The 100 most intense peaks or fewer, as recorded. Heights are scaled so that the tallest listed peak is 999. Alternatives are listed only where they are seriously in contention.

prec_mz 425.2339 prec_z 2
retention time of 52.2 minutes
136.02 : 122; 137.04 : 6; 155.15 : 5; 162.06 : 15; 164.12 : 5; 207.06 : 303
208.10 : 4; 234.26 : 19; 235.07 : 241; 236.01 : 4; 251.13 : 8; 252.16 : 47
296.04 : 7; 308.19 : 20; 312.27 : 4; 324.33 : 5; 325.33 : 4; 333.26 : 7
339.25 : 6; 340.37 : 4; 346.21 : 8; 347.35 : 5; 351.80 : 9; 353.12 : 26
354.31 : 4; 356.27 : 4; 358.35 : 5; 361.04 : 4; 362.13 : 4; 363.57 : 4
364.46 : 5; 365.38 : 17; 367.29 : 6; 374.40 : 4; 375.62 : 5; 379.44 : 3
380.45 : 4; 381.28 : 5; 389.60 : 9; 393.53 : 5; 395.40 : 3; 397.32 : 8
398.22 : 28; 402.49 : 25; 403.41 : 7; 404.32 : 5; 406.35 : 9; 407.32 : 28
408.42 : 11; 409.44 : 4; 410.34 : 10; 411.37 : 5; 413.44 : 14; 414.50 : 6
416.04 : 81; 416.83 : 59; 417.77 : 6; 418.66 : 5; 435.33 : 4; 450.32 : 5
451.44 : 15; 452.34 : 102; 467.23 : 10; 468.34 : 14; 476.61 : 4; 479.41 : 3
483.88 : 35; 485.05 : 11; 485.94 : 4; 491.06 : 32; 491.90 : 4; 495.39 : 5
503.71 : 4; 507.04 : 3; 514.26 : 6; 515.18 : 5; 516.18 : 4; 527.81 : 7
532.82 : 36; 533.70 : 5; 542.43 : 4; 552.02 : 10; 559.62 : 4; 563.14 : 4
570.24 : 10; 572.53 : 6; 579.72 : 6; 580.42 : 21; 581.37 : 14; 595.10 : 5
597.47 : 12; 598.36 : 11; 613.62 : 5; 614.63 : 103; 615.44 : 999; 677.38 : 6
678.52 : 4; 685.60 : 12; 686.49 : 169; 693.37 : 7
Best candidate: YAYSLPK[+8.0142] [confident, 99%]
Modifications: a heavy SILAC label on K7
Precursor mass error: +1.1 ppm
Bond coverage: 4 of 6
Protein: Probable glycine dehydrogenase (decarboxylating) subunit 2 (gcvPB, A6QH79)
Location: 18-24
Species: Staphylococcus aureus
Marked peaks:
  207.06 a2
  235.07 b2
  252.16 y2
  308.19 y5++
  398.22 b3
  416.04 prec-H2O++
  452.34 y4
  580.42 b5-H2O
  615.44 y5
  686.49 y6

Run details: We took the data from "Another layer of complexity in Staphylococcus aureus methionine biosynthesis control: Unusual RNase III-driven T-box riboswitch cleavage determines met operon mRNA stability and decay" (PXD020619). Species: Staphylococcus aureus subsp. aureus str. Newman. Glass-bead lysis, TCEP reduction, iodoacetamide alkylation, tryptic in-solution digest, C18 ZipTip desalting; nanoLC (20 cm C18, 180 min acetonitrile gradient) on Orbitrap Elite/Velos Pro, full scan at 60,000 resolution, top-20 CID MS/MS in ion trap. Enzyme used for proteolysis: trypsin. Tandem mass spectra were obtained by CID. Fragment masses are of low resolution, good to about 0.5 m/z.